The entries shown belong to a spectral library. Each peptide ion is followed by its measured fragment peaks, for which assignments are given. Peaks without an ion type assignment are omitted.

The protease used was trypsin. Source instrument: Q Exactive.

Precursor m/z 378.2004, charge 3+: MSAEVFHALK
84.045	6	imm E-H2O
84.081	22	imm K-NH3
86.097	80	imm L/I
102.055	23	imm E
104.053	100	imm M
110.072	35	imm H
120.081	13	imm F
129.103	13	y_1-H2O
130.087	16	y_1-NH3
141.066	9	int(SA-H2O)
147.113	23	y_1
159.077	39	int(SA)
173.092	19	int(AE-CO)
181.108	3	int(HA-CO)
191.085	12	a_2
201.087	17	int(AE)
209.103	18	int(HA)
234.650	3	y_4++
257.140	3	int(FH-CO)
260.197	8	y_2
285.135	20	int(FH)
288.119	15	int(SAE)
300.156	7	int(AEV)
308.185	3	y_5++
322.188	5	int(HAL)
331.234	23	y_3
356.172	24	int(FHA)
384.204	15	int(VFH)
455.240	15	int(VFHA)
468.293	29	y_4
469.257	7	int(FHAL)
513.246	8	int(EVFH)
615.362	49	y_5
714.430	40	y_6
825.463	34	y_7-H2O
843.473	33	y_7
Chance of being right: 99%

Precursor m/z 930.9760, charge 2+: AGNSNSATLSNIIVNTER
175.119	10	y_1
202.082	7	int(NS)
243.109	4	b_3
304.162	2	y_2
312.130	2	b_4-H2O
315.168	3	int(LSN)
330.141	3	b_4
405.209	6	y_3
427.158	4	b_5-NH3
502.224	5	y_4-NH3
513.204	2	b_6-H2O
514.190	5	b_6-NH3
519.252	27	y_4
531.215	2	b_6
584.247	2	b_7-H2O
585.227	3	b_7-NH3
601.294	2	y_5-NH3
602.253	2	b_7
618.321	30	y_5
685.288	3	b_8-H2O
686.276	3	b_8-NH3
731.405	40	y_6
844.489	17	y_7
958.532	28	y_8
1027.551	2	y_9-H2O
1028.543	6	y_9-NH3
1045.565	100	y_9
1141.620	3	y_10-NH3
1158.648	60	y_10
1241.687	4	y_11-H2O
1242.679	5	y_11-NH3
1259.696	97	y_11
1312.717	3	y_12-H2O
1313.709	4	y_12-NH3
1330.734	53	y_12
1399.758	4	y_13-H2O
1400.749	4	y_13-NH3
1417.764	50	y_13
1514.783	4	y_14-NH3
1531.809	21	y_14
1618.846	3	y_15
Chance of being right: 99%

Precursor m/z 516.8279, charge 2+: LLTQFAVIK
72.080	22	imm V
74.061	6	imm T
84.045	4	imm Q-NH3
84.082	13	imm K-NH3
86.097	100	imm L/I
129.103	18	y_1-H2O
130.087	11	y_1-NH3
147.113	23	y_1
199.181	25	a_2
227.176	6	b_2
260.197	18	y_2
318.181	4	int(FAV)
359.267	3	y_3
377.182	4	int(TQF)
430.303	4	y_4
448.221	6	int(TQFA)
577.374	7	y_5
705.428	4	y_6
806.477	17	y_7
Chance of being right: 99%